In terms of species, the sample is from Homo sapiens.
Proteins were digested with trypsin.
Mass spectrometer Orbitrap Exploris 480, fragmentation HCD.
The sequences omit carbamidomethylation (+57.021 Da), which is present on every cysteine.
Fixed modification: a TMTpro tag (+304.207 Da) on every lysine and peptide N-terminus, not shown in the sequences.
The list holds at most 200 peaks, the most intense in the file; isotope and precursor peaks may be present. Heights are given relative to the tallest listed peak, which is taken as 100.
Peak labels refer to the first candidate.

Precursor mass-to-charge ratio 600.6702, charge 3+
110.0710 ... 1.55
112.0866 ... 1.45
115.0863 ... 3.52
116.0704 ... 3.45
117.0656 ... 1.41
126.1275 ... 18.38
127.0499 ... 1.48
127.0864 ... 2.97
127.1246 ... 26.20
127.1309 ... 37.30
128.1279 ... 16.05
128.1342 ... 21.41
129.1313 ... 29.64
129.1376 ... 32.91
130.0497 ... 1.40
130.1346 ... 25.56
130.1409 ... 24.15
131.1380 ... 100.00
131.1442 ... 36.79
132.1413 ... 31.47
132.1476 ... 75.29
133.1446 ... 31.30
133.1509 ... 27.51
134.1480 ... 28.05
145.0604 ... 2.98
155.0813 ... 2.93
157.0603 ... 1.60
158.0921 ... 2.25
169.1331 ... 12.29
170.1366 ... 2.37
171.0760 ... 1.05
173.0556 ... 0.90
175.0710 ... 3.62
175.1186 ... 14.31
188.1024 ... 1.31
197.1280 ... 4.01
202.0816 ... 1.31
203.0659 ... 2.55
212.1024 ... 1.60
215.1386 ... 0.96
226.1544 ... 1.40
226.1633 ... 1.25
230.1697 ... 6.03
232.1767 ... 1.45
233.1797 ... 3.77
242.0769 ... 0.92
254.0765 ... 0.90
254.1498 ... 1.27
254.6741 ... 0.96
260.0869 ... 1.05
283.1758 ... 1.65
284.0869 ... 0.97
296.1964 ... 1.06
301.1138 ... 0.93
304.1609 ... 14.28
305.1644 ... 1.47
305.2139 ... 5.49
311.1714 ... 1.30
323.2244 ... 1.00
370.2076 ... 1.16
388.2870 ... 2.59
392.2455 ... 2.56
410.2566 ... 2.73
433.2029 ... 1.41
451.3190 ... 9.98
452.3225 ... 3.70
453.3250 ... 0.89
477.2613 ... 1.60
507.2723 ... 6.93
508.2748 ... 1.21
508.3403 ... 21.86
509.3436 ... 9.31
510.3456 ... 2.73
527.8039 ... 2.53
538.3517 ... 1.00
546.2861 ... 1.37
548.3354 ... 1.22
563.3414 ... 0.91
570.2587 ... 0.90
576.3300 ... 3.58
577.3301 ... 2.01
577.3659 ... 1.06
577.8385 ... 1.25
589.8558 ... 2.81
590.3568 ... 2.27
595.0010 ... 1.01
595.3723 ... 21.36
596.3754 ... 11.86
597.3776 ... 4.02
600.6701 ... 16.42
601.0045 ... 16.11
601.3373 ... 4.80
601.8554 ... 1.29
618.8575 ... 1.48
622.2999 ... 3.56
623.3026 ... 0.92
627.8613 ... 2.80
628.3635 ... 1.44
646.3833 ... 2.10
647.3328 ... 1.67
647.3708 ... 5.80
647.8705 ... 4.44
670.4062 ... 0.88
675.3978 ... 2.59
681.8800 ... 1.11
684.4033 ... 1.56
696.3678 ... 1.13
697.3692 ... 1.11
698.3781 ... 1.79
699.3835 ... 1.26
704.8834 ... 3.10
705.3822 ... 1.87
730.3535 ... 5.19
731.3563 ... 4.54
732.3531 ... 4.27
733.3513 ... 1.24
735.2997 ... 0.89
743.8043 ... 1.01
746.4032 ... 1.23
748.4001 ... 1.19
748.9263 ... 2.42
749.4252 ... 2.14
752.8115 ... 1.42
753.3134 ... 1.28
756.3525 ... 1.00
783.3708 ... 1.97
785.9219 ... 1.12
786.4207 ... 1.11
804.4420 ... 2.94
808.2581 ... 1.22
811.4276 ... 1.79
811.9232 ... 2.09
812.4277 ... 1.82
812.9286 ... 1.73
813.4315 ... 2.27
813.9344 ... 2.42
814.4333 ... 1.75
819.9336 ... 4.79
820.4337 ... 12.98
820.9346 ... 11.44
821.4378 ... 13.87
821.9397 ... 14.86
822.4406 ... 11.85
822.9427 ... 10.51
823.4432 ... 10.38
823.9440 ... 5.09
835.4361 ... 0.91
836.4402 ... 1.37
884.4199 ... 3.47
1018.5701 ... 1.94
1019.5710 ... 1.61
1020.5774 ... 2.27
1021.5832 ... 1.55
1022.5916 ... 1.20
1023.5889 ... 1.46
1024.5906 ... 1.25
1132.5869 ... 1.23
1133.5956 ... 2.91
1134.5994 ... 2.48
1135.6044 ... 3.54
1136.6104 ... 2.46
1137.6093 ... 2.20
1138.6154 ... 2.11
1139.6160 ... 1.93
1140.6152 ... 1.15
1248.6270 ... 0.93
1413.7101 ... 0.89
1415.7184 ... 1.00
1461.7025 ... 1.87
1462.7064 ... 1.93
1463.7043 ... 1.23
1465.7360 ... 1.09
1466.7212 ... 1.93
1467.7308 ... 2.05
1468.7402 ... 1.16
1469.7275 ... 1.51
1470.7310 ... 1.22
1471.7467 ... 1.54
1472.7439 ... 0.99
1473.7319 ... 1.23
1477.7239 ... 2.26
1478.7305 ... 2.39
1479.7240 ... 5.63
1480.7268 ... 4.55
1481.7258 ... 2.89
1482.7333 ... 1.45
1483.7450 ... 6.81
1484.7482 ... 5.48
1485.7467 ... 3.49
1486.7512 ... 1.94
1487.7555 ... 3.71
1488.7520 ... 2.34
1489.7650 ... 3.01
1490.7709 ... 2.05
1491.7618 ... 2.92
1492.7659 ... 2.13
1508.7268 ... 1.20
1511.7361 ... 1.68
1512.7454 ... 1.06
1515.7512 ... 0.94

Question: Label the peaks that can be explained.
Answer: 131.1380 [reporter ion], 132.1476 [reporter ion], 127.1309 [reporter ion], 131.1442 [reporter ion], 129.1376 [reporter ion], 132.1413 [reporter ion], 133.1446 [reporter ion], 129.1313 [reporter ion], 134.1480 [reporter ion], 133.1509 [reporter ion], 127.1246 [reporter ion], 130.1346 [reporter ion], 130.1409 [reporter ion], 128.1342 [reporter ion], 126.1275 [reporter ion], 600.6701 [parent+++], 601.0045 [parent+++ isotope], 128.1279 [reporter ion], 175.1186 [y1+], 304.1609 [y2+], 507.2723 [b2+], 647.3708 [y8++], 305.2139 [cleaved tag], 601.3373 [parent+++ 2nd isotope], 647.8705 [y8++ isotope], 622.2999 [b3+], 704.8834 [y9++], 804.4420 [b9-H2O++], 589.8558 [y7++], 627.8613 [b6++], 675.3978 [b7-H2O++], 392.2455 [b1+], 527.8039 [b4++], 748.9263 [b8++], 590.3568 [y7++ isotope], 158.0921 [y1-NH3+], 749.4252 [b8++ isotope], 705.3822 [y9++ isotope], 647.3328 [y5+], 684.4033 [b7++], 618.8575 [b6-H2O++], 305.1644 [y2+ isotope], 112.0866 [Imm-R-NH3], 628.3635 [b6++ isotope], 433.2029 [y3+], 546.2861 [y4+], 746.4032 [y6+], 508.2748 [b2+ isotope], 696.3678 [y9-NH3++], 623.3026 [b3+ isotope]

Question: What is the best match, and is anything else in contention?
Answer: SDDKVTLEER
Match probability: 99%

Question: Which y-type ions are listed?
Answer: y1, y2, y3, y4, y5, y6, y7, y8 and y9.